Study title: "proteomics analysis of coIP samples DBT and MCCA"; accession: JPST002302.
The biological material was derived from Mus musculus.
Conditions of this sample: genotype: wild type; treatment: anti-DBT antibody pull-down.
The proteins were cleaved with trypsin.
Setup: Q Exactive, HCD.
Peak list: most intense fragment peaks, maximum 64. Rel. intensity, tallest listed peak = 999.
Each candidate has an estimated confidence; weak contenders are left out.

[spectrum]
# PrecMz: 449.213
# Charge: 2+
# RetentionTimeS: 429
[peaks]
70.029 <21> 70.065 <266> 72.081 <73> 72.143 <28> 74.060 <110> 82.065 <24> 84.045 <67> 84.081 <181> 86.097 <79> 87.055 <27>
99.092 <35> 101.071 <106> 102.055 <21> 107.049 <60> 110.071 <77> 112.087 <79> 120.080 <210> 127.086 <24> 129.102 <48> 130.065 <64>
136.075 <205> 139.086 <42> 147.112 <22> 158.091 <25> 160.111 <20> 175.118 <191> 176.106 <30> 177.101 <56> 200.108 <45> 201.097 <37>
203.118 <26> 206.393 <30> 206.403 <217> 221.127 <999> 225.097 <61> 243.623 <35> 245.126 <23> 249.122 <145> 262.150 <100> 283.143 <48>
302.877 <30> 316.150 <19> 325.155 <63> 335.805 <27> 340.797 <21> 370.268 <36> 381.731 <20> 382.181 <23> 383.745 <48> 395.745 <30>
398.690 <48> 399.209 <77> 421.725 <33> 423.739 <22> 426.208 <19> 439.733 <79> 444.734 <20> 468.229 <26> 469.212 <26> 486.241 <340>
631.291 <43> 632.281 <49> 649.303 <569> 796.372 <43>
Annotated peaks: 74.06 a1+, 110.07 imm. H, 112.09 imm. R-NH3, 120.08 imm. F, 136.08 imm. Y, 158.09 y1-NH3+, 175.12 y1+, 221.13 a2+, 225.10 internal-SH, 243.62 y4++, 245.13 y2-NH3+, 249.12 b2+, 262.15 y2+, 316.15 y5-H2O++, 325.16 y5++, 382.18 y3-NH3+, 398.69 y6++, 399.21 y3+, 468.23 y4-H2O+, 469.21 y4-NH3+, 486.24 y4+, 631.29 y5-H2O+, 632.28 y5-NH3+, 649.30 y5+, 796.37 y6+
What it could be:
1. TFYSHSR	99%
Elemental formula: C40H56N12O12; Theoretical neutral mass: 896.4141 Da; Explained intensity: 63%; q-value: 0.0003; Source protein: Desmoplakin (Dsp, E9Q557); Location: 50-56; Residues whose order the peaks leave open: none